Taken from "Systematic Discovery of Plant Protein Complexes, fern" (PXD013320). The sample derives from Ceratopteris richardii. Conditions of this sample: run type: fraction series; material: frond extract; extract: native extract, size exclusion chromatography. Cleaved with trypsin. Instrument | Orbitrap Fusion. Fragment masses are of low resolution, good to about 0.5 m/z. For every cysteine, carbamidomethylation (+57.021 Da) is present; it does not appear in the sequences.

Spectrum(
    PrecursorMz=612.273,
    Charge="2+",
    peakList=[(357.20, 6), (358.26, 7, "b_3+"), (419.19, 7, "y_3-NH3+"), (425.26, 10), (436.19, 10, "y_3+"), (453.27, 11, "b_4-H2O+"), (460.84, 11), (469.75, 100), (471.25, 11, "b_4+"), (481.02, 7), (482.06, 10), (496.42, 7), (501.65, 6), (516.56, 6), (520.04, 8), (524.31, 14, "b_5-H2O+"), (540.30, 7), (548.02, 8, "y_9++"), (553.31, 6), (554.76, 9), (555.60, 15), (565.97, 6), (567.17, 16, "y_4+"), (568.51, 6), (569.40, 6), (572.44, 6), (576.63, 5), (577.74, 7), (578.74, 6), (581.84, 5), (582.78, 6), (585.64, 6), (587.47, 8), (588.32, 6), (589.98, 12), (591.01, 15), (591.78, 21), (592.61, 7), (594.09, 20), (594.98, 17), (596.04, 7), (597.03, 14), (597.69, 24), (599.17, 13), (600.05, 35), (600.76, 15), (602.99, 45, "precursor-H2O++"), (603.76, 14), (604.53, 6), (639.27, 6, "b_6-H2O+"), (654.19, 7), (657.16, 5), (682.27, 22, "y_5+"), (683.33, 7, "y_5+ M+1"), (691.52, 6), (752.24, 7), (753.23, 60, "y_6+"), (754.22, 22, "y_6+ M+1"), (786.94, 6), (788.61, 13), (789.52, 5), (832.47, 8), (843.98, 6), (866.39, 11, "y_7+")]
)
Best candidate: EDLIADMTCR - 99%
Modified residues: only the fixed ones | Cleavages seen: 6 of 9 | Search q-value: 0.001 | From protein: Xylose isomerase (KP509_03G048400, A0A8T2V7G7) | Location: 22-31 | Protein's organism: Ceratopteris richardii